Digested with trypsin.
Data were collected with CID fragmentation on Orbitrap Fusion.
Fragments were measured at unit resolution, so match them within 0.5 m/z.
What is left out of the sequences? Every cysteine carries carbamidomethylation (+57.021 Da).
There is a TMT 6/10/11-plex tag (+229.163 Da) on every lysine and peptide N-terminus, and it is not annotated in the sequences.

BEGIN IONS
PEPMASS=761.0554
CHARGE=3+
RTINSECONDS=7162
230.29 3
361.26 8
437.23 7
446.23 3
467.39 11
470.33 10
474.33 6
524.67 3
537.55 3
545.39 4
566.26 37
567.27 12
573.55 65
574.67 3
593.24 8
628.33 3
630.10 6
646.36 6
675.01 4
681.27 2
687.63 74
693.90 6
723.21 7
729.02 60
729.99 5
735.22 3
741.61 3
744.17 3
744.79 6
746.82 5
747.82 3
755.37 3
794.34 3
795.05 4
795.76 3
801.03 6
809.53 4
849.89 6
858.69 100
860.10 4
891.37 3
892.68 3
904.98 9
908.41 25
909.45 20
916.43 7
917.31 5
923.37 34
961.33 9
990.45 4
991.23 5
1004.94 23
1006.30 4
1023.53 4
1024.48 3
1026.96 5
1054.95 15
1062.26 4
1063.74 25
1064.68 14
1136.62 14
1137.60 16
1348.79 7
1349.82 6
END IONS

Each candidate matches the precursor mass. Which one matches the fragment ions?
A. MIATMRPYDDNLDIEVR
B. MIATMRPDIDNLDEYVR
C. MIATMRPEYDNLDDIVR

B. Match counts for b and y ions: 11 for A, 23 for B and 10 for C.

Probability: 99%
Annotation: 361.26: b1 | 437.23: y3 | 467.39: b6²⁺ | 474.33: b2 | 545.39: b3 | 566.26: y4 | 567.27: y4 13C | 573.55: b8²⁺ | 628.33: b4-H2O | 630.10: b9²⁺ | 646.36: b4 | 675.01: y11²⁺ | 681.27: y5 | 687.63: b10²⁺ | 794.34: y6 | 801.03: b12²⁺ | 858.69: b13²⁺ | 908.41: y7 | 923.37: b14²⁺ | 961.33: y16²⁺ | 1004.94: b15²⁺ | 1023.53: y8 | 1136.62: y9 | 1348.79: y11 | 1349.82: y11 13C